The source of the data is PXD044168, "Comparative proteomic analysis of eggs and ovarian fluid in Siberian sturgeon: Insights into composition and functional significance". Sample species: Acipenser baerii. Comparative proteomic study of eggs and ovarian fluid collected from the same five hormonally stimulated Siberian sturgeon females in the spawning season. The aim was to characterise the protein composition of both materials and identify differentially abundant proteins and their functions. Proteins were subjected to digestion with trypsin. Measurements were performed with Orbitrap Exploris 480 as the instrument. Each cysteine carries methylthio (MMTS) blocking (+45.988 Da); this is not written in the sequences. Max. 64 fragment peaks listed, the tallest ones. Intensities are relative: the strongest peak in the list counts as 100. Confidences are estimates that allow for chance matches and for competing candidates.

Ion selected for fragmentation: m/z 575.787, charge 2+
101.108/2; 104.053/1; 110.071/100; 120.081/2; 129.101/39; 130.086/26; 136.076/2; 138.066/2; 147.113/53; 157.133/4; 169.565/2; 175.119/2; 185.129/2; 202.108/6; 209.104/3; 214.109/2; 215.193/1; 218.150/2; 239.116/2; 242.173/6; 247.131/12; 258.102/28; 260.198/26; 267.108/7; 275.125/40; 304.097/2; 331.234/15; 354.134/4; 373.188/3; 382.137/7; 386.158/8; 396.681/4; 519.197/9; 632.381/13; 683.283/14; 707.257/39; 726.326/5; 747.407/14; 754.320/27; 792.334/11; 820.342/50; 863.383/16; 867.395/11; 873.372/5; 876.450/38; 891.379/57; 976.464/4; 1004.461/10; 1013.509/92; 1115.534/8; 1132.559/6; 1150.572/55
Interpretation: HHEDMGLALK
P(correct): 0.99
Modifications: none | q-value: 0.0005 | From protein: Vitellogenin (EOD39_12989, A0A662YPP2) | Protein positions: 469-478 | Neutral mass: 1149.559 Da | Cleavage: one end was not made by the enzyme | Stretches of unproven order: M5-G6
Annotation: 101.108 immonium K; 104.053 immonium M; 110.071 immonium H; 129.101 y1-H2O; 130.086 y1-NH3; 147.113 y1; 157.133 int LA-CO; 185.129 int LA; 239.116 int HE-CO; 247.131 a2; 260.198 y2; 267.108 int HE; 275.125 b2; 304.097 int DMG; 331.234 y3; 354.134 b6^2; 373.188 int MGLA; 382.137 int HED; 386.158 b3-H2O; 519.197 b4; 632.381 y6; 707.257 b6; 747.407 y7; 820.342 b7; 863.383 a8; 873.372 b8-H2O; 876.450 y8; 891.379 b8; 976.464 a9; 1004.461 b9; 1013.509 y9; 1150.572 prec